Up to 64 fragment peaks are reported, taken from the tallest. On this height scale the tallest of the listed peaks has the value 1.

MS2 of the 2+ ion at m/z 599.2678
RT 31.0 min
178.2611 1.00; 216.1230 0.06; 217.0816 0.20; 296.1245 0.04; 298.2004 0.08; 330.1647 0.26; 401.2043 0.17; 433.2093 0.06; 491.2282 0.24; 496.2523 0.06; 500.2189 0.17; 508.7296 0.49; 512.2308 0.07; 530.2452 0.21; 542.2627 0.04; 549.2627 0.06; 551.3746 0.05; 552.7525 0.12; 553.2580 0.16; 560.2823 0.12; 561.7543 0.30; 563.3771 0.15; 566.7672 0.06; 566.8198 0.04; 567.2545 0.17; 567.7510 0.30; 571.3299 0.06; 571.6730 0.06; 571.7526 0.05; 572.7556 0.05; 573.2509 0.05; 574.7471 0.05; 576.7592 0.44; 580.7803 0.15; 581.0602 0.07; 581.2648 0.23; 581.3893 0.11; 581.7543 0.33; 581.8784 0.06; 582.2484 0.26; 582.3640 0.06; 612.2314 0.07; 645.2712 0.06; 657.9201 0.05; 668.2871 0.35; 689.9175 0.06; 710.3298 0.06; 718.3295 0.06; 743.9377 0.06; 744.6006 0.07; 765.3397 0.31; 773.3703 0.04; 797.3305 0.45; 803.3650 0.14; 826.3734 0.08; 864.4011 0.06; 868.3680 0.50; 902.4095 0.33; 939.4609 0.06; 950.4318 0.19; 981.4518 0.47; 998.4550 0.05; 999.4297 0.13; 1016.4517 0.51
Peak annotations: 296.12 y2, 553.26 y4, 668.29 y5, 797.33 y6, 868.37 y7, 981.45 y8, 491.23 y8 2+, 217.08 b2, 330.16 b3, 401.20 b4, 530.25 b5, 645.27 b6, 773.37 b7, 902.41 b8, 1016.45 b9, 508.73 b9 2+, 512.23 b5-H2O, 999.43 b9-NH3, 500.22 b9-NH3 2+
Assignment: SELAEDKENY 0.99
Mods: none; Calculated monoisotopic mass: 1196.5197 Da; Precursor error: +1.1 ppm; Backbone bonds with an ion: 8 of 9; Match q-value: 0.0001; Measured neutral mass: 1196.521 Da; Order not fixed by the main ion series: S1-E2

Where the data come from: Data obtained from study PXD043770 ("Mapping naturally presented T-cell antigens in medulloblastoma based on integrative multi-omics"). The sample was prepared from Homo sapiens. Sample details: material: brain tumor tissue; clinical group: medulloblastoma; extract: HLA class I immunoprecipitation (W6/32). Digestion protocol: none (no protease). Fragmentation: CID; instrument: Orbitrap Fusion Lumos.